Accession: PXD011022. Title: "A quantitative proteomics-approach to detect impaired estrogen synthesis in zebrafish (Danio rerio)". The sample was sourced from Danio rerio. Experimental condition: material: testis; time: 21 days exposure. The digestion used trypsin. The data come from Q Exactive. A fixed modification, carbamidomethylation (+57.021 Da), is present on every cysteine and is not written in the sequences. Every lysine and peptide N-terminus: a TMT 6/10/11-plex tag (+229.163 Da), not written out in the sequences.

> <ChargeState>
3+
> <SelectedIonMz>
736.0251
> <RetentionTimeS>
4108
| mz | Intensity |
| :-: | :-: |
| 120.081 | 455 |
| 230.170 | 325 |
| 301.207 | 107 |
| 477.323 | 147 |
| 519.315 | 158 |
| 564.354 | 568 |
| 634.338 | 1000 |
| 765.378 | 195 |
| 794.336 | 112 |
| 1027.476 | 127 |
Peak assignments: 477.323 y2; 564.354 y3; 301.207 b1; 519.315 b3; 634.338 b4; 765.378 b5; 1027.476 b7; 120.081 imm F; 230.170 tag ion
Peptide: AAFDMFDTDGGGDISTK [probable, 90%]
PTMs: only the fixed ones
Calculated monoisotopic mass: 2205.0665 Da
Matched intensity: 96%
Bonds covered: 7 of 16
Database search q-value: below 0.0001